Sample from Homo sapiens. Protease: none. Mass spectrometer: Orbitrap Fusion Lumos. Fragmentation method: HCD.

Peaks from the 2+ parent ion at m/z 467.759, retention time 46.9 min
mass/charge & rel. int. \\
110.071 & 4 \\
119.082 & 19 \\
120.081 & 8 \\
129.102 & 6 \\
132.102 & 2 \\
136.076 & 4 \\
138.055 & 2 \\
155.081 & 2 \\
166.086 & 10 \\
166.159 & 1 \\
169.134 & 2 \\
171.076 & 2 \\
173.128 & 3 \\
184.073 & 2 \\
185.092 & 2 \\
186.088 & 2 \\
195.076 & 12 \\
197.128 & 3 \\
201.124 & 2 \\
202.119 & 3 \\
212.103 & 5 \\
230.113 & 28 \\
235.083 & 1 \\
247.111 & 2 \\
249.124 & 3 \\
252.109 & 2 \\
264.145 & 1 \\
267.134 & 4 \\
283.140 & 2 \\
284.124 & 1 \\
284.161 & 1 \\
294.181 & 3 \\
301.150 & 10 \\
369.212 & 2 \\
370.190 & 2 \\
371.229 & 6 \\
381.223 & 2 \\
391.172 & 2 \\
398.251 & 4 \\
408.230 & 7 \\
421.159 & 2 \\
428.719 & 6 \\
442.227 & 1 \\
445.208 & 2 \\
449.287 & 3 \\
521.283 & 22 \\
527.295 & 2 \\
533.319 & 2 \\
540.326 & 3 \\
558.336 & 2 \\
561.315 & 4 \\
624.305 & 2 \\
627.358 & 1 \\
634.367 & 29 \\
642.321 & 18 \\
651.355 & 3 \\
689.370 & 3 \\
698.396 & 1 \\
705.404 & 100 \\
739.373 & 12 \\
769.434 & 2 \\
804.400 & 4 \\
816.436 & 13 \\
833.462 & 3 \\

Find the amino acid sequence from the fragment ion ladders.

In neutral form, the 2+ precursor at m/z 467.759 has a mass of 933.503 Da.

y series, reading in from the C-terminus, initial value water plus a proton (19.018):
y1 166.086: +147.068 = F
y(n) 521.283: +355.197 = residues not identified by this step
y(n) 634.367: +113.084 = L/I
y(n) 705.404: +71.037 = A
y(n) 833.462: +128.058 = Q
The whole peptide (MH+) lies 101.05 above the last y ion, matching T

b series, read from the N-terminus, beginning at a proton (1.007):
b2 230.113: +229.106 = a mass that would fit Q + T
b3 301.150: +71.037 = A
b(n) 627.358: +326.208 = residues not identified by this step
b(n) 698.396: +71.038 = A
b(n) 769.434: +71.038 = A
Delta (MH+ - H2O - last b): 147.07 = F

Joining the ladders at b 627.358 and y 521.283: 213.12 = a mass that would fit G + R, or N + V

These singly charged ions give only part of the sequence: TQAL<gap 213.12>AAF. Read L as L or I.

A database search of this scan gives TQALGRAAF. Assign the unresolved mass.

GR weighs 213.123, for the gap of 213.12.
The whole peptide comes to 933.503 Da, against 933.503 measured.

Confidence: 99%
Interpreted peaks:
166.086: y1
521.283: y5
634.367: y6
705.404: y7
833.462: y8
230.113: b2
301.150: b3
627.358: b6
698.396: b7
769.434: b8
816.436: y8-NH3
212.103: b2-H2O
283.140: b3-H2O
284.124: b3-NH3
202.119: a2
398.251: int ALGR
120.081: imm F